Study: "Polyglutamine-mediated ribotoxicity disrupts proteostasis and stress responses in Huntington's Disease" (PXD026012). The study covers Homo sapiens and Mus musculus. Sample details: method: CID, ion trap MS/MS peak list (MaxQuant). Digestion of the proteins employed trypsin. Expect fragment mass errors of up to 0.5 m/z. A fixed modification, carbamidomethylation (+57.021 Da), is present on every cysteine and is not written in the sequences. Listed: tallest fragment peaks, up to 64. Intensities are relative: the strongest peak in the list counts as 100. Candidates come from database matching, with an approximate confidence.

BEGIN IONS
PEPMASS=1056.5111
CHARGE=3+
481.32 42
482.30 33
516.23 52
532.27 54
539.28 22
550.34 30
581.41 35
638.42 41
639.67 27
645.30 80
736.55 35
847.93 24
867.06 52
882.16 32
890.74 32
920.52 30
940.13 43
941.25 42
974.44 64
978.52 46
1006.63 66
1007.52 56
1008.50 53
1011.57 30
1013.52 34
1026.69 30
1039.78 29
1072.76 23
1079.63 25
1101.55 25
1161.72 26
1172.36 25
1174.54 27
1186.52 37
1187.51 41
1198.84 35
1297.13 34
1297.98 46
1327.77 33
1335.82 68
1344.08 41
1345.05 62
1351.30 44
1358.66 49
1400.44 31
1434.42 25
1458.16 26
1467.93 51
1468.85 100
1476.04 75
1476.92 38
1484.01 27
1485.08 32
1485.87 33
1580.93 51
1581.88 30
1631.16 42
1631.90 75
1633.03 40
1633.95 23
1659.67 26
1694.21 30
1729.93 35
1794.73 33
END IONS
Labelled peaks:
638.42,y5
1327.77,y12
1039.78,y20^2
1186.52,b11
1344.08,b26^2
Putative peptide: GSQWQPASSCPAPISANTTASVHHGRTPHK - 60%
Neutral mass: 3166.511 Da